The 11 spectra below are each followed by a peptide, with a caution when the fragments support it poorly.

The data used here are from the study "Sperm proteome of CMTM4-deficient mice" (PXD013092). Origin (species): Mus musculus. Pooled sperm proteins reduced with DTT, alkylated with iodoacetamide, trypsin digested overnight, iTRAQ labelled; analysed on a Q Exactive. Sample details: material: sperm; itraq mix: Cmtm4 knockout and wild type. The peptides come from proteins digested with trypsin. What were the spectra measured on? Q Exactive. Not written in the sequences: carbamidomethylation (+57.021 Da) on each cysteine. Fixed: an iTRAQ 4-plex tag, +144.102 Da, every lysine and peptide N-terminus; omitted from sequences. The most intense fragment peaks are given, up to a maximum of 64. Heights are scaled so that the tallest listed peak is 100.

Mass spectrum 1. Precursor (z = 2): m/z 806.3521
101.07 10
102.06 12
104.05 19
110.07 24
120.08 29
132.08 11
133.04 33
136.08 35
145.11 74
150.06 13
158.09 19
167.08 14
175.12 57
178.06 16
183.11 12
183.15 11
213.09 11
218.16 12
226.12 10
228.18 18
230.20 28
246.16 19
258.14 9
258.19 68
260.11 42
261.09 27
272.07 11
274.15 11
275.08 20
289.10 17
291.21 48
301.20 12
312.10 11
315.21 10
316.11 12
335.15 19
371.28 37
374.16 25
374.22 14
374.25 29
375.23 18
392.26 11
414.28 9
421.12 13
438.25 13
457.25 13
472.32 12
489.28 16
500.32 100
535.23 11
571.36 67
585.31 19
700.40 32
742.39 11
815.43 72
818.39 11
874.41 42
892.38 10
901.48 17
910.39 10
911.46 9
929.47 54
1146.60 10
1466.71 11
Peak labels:
* 101.07 = imm(Q)
* 102.06 = imm(E)
* 104.05 = imm(M)
* 133.04 = imm(C(cam))
* 145.11 = cleaved tag
* 150.06 = y1
* 230.20 = a1
* 258.19 = b1
* 260.11 = y2-H2O
* 261.09 = y2-NH3
* 316.11 = int AED
* 371.28 = b2
* 421.12 = y3-NH3
* 472.32 = a3
* 500.32 = b3
* 571.36 = b4
* 700.40 = b5
* 815.43 = b6
* 901.48 = a7
* 911.46 = b7-H2O
* 929.47 = b7
Candidate: LIEAEDNMNCQM (99%)
Share of listed intensity explained: 50%
Bond coverage: 8 of 11
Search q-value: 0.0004

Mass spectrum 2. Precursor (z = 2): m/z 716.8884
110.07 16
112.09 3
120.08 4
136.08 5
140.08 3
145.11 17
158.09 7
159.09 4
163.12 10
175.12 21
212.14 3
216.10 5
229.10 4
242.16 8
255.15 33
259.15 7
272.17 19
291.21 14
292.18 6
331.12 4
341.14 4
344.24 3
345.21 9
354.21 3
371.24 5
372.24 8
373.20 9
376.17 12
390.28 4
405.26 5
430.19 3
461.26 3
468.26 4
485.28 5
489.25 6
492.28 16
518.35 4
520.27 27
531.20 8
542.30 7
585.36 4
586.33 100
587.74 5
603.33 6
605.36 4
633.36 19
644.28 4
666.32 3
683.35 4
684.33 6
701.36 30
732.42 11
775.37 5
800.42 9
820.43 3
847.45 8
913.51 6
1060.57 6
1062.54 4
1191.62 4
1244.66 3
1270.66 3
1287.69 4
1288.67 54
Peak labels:
* 112.09 = imm(R-NH3)
* 120.08 = imm(F)
* 145.11 = cleaved tag
* 158.09 = y1-NH3
* 175.12 = y1
* 216.10 = int TN
* 242.16 = b1
* 255.15 = y2-NH3
* 272.17 = y2
* 331.12 = int N[+0.9840]TN
* 345.21 = a2
* 354.21 = y3-NH3
* 371.24 = y3
* 373.20 = b2
* 430.19 = int VN[+0.9840]TN
* 468.26 = y4-NH3
* 485.28 = y4
* 492.28 = a3
* 520.27 = b3
* 586.33 = y5
* 605.36 = a4
* 633.36 = b4
* 683.35 = y6-H2O
* 684.33 = y6-NH3
* 701.36 = y6
* 732.42 = b5
* 800.42 = y7
* 847.45 = b6
* 913.51 = y8
* 1060.57 = y9
* 1062.54 = b8
* 1191.62 = y10
Candidate: PMFIVN[+0.9840]TNVPR (99%)
Share of listed intensity explained: 64%
Bond coverage: 10 of 10
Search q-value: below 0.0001

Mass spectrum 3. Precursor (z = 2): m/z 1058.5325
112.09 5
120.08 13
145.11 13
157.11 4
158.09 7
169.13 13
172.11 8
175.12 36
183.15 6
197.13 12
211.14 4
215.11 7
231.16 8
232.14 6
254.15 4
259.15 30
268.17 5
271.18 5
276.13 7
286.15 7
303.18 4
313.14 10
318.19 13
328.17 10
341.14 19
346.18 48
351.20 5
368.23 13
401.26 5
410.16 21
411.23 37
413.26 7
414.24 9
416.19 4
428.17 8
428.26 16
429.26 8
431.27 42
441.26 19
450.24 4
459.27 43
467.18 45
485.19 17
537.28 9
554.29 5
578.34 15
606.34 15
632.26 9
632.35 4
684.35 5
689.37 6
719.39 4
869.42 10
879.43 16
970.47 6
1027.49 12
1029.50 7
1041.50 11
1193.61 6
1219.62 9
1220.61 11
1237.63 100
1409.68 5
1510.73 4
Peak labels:
* 112.09 = imm(R-NH3)
* 120.08 = imm(F)
* 145.11 = cleaved tag
* 157.11 = y1-H2O
* 158.09 = y1-NH3
* 175.12 = y1
* 183.15 = int PL-CO
* 211.14 = int PL
* 231.16 = a1
* 259.15 = b1
* 268.17 = int PLG
* 276.13 = int QF
* 286.15 = y2-NH3
* 303.18 = y2
* 318.19 = a2
* 328.17 = b2-H2O
* 346.18 = b2
* 431.27 = a3
* 441.26 = b3-H2O
* 450.24 = y3
* 459.27 = b3
* 537.28 = y4
* 554.29 = int PLGTGQ
* 578.34 = a4
* 606.34 = b4
* 684.35 = y5
* 689.37 = b5-H2O
* 869.42 = y7
* 879.43 = b7
* 970.47 = y8
* 1027.49 = y9
* 1219.62 = y11-H2O
* 1220.61 = y11-NH3
* 1237.63 = y11
* 1409.68 = y13
* 1510.73 = y14
Candidate: NSLFTGDPLGTGQFSFQR (99%)
Share of listed intensity explained: 64%
Bond coverage: 14 of 17
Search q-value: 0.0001

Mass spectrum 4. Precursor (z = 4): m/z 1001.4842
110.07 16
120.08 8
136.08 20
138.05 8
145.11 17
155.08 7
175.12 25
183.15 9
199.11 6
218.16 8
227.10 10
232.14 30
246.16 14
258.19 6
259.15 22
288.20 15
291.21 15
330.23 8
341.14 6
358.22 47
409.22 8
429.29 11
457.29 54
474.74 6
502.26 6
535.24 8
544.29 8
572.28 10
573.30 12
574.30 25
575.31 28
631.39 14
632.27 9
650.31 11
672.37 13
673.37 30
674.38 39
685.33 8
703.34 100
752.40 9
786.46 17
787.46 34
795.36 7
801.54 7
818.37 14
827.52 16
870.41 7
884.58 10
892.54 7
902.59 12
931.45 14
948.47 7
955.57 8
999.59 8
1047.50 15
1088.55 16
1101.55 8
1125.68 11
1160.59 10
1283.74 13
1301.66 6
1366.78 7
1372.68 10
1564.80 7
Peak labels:
* 110.07 = imm(H)
* 136.08 = imm(Y)
* 145.11 = cleaved tag
* 175.12 = y1
* 199.11 = int PE-CO
* 227.10 = int PE
* 232.14 = y2
* 259.15 = b1
* 330.23 = a2
* 341.14 = int PEN
* 358.22 = b2
* 429.29 = a3
* 457.29 = b3
* 535.24 = y5
* 685.33 = y7-H2O
* 703.34 = y7
* 752.40 = b13^2
* 818.37 = y8
* 931.45 = y9
* 1101.55 = y11
Candidate: NVVPICQPSAGVHIVMP[+15.9949]GYYSPENMGLLDPATSDGR selected as M+1 (35%); or NVVPICQPSAGVHIVM[+15.9949]PGYYSPEN[+0.9840]MGLLDPATSDGR (20%); or NVVPICQPSAGVHIVMPGYYSPENM[+15.9949]GLLDPATSDGR selected as M+1 (15%); or NVVPICQPSAGVHIVM[+15.9949]PGYYSPENMGLLDPATSDGR selected as M+1 (10%)

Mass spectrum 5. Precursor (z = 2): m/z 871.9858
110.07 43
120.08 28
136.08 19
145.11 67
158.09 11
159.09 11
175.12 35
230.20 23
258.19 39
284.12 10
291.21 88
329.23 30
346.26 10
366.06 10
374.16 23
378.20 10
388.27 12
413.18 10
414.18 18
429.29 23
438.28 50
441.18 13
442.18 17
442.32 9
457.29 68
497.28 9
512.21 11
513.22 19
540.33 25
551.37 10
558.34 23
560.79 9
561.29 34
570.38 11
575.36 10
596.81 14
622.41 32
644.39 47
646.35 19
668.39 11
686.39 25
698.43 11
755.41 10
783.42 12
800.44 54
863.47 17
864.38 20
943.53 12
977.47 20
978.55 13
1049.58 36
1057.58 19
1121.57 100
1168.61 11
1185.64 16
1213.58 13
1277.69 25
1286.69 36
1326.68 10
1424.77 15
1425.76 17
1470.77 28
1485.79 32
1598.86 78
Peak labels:
* 120.08 = imm(F)
* 145.11 = cleaved tag
* 230.20 = a1
* 258.19 = b1
* 291.21 = y1
* 329.23 = b2
* 429.29 = a3
* 438.28 = y2
* 457.29 = b3
* 540.33 = b4-H2O
* 551.37 = y3
* 558.34 = b4
* 622.41 = y4
* 668.39 = b5-H2O
* 686.39 = b5
* 783.42 = b6-NH3
* 800.44 = b6
* 863.47 = prec-NH3^2
* 943.53 = y7
* 1057.58 = y8
* 1121.57 = b9
* 1168.61 = y9-NH3
* 1185.64 = y9
* 1286.69 = y10
* 1485.79 = y12
Candidate: LAQTQNALDALFK with a sodium ion in place of a proton (+21.982 Da); the site is not settled (90%)

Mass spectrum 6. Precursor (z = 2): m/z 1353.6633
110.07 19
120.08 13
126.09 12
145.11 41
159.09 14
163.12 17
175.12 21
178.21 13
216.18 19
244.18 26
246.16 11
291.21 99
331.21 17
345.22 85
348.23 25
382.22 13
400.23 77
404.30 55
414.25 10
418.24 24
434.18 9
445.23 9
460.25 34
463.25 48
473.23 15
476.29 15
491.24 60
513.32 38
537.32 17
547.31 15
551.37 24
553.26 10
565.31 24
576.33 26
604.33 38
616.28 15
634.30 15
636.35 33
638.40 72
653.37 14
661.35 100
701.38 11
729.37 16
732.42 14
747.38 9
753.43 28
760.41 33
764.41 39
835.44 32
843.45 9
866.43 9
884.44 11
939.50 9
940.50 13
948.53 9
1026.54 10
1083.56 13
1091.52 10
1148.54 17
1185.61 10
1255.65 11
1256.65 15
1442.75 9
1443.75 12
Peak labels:
* 120.08 = imm(F)
* 145.11 = cleaved tag
* 159.09 = imm(W)
* 216.18 = a1
* 244.18 = b1
* 291.21 = y1
* 331.21 = b2
* 404.30 = y2
* 463.25 = a3
* 473.23 = b3-H2O
* 491.24 = b3
* 551.37 = y3
* 576.33 = a4
* 604.33 = b4
* 638.40 = y4
* 661.35 = b5
* 732.42 = a6
* 753.43 = y5
* 760.41 = b6
* 843.45 = b7-H2O
* 939.50 = y6
* 940.50 = y6+i
* 1026.54 = y7
* 1083.56 = y8
* 1091.52 = b9
* 1148.54 = b10
* 1255.65 = y10
* 1256.65 = y10+i
Candidate: VSCLGVTDDGMAVATGSWDSFLK selected as M+2 (99%)
Share of listed intensity explained: 53%
Bond coverage: 17 of 22
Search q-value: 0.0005

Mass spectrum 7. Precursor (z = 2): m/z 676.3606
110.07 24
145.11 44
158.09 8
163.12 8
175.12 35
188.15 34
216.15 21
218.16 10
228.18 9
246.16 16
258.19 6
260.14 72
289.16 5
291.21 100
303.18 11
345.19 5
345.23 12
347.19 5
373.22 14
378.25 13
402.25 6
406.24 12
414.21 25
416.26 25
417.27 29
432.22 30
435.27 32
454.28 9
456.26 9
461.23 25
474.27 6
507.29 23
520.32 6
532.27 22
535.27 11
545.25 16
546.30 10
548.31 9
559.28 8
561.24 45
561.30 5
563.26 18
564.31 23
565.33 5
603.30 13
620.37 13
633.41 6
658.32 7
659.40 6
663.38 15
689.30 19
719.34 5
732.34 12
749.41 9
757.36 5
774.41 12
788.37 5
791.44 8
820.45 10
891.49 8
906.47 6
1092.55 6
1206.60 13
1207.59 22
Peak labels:
* 145.11 = cleaved tag
* 188.15 = a1
* 216.15 = b1
* 291.21 = y1
* 347.19 = b2
* 406.24 = y2
* 461.23 = b3
* 507.29 = y3
* 532.27 = b4
* 603.30 = b5
* 620.37 = y4
* 732.34 = b6
* 749.41 = y5
* 820.45 = y6
* 891.49 = y7
Candidate: AMNAAEITDK (99%)
Share of listed intensity explained: 33%
Bond coverage: 9 of 9
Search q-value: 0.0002

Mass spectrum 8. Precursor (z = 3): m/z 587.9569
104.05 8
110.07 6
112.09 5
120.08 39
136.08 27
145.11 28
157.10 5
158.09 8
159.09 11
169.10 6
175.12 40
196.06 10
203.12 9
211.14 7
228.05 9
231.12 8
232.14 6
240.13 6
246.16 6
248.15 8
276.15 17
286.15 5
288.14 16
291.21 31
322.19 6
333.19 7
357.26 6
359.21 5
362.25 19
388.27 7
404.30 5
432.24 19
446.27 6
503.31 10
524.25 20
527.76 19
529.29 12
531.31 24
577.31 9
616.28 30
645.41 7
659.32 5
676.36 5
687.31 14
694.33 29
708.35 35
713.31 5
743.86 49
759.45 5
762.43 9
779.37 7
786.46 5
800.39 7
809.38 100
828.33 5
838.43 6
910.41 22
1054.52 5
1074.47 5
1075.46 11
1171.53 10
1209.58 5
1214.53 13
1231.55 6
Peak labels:
* 104.05 = imm(M)
* 112.09 = imm(R-NH3)
* 120.08 = imm(F)
* 145.11 = cleaved tag
* 157.10 = int VG
* 158.09 = y1-NH3
* 169.10 = int PA
* 175.12 = y1
* 232.14 = y2
* 240.13 = int PAA
* 248.15 = a1
* 276.15 = b1
* 333.19 = y3
* 432.24 = b3
* 446.27 = y4
* 503.31 = a4
* 531.31 = b4
* 577.31 = y5
* 616.28 = y11^2
* 694.33 = y13^2
* 708.35 = y6
* 743.86 = y14^2
* 828.33 = y7-NH3
* 1054.52 = b9
* 1214.53 = y11-NH3
* 1231.55 = y11
Candidate: MVGVPAAFDMMLTGR with a sodium ion in place of a proton (+21.982 Da) (unlocalised) (90%)

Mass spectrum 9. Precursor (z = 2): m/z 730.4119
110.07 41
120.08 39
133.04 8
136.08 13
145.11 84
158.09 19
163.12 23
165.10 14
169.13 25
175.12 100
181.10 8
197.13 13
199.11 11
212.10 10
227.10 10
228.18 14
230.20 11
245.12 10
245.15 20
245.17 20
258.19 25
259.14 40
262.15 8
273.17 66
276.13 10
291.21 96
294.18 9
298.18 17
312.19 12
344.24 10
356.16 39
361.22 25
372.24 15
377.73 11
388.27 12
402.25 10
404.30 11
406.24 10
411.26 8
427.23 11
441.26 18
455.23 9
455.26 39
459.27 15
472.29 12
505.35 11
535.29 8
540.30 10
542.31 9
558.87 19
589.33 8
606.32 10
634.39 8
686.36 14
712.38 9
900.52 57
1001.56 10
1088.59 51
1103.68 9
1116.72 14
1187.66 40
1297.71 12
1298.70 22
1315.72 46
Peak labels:
* 145.11 = cleaved tag
* 158.09 = y1-NH3
* 175.12 = y1
* 245.12 = y2-NH3
* 245.17 = a1
* 262.15 = y2
* 273.17 = b1
* 294.18 = int PTL-H2O
* 312.19 = int PTL
* 344.24 = a2
* 361.22 = y3
* 372.24 = b2
* 411.26 = int PTLV
* 441.26 = b3-H2O
* 459.27 = b3
* 540.30 = int PTLVE
* 542.31 = b4-H2O
* 589.33 = y5
* 900.52 = y8
* 1001.56 = y9
* 1088.59 = y10
* 1187.66 = y11
Candidate: QVSTPTLVEVSR (99%)
Share of listed intensity explained: 43%
Bond coverage: 8 of 11
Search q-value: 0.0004

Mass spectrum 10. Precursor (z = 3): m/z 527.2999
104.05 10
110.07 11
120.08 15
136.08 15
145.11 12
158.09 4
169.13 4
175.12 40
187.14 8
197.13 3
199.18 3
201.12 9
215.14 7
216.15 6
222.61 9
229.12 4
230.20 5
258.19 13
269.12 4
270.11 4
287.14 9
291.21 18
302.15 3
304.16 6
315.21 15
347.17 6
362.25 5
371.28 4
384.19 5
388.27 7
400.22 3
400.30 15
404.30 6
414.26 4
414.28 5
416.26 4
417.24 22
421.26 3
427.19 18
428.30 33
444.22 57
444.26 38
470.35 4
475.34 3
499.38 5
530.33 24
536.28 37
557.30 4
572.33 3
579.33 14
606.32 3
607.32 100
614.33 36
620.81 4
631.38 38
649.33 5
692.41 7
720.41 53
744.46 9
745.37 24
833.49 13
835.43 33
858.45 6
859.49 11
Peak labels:
* 136.08 = imm(Y)
* 145.11 = cleaved tag
* 158.09 = y1-NH3
* 175.12 = y1
* 187.14 = int IT-CO
* 197.13 = int IT-H2O
* 201.12 = int LD-CO
* 215.14 = int IT
* 229.12 = int LD
* 230.20 = a1
* 258.19 = b1
* 287.14 = y2-NH3
* 304.16 = y2
* 400.22 = y3-NH3
* 417.24 = y3
* 421.26 = b2
* 530.33 = y4
* 536.28 = b3
* 579.33 = a4
* 607.32 = b4
* 631.38 = y5
* 692.41 = a5
* 720.41 = b5
* 744.46 = y6
* 835.43 = b6
* 859.49 = y7
Candidate: IYDALDITLIER selected as M+1 (99%)
Share of listed intensity explained: 54%
Bond coverage: 11 of 11
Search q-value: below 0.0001

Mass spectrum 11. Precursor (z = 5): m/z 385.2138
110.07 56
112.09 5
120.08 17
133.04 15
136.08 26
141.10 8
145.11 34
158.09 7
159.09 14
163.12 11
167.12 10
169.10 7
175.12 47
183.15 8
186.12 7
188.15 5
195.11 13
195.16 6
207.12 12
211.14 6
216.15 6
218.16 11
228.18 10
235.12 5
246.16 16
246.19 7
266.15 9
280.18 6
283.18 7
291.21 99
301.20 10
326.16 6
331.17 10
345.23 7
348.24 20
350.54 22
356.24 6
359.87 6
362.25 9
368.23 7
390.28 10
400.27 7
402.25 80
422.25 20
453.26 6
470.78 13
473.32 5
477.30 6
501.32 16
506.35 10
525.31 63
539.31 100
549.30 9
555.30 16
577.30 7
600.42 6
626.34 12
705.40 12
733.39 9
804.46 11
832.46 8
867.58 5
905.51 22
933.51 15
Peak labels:
* 110.07 = imm(H)
* 112.09 = imm(R-NH3)
* 133.04 = imm(C(cam))
* 141.10 = int PA-CO
* 145.11 = cleaved tag
* 159.09 = imm(W)
* 167.12 = int PP-CO
* 169.10 = int PA
* 195.11 = int PP
* 207.12 = int PH-CO
* 218.16 = a1
* 235.12 = int PH
* 246.16 = b1
* 266.15 = int PPA
* 291.21 = y1
* 345.23 = b2
* 359.87 = b8^3
* 402.25 = b3
* 422.25 = b6^2
* 470.78 = b7^2
* 473.32 = a4
* 501.32 = b4
* 539.31 = b8^2
* 577.30 = int WRPH
Candidate: TVGVWRPHPPACQK selected as M+1 (90%); or TVGVWRPHPPACQ[+0.9840]K (10%)
Either deamidation, or the instrument picked a heavier isotope.
Share of listed intensity explained: 53%
Bond coverage: 8 of 13
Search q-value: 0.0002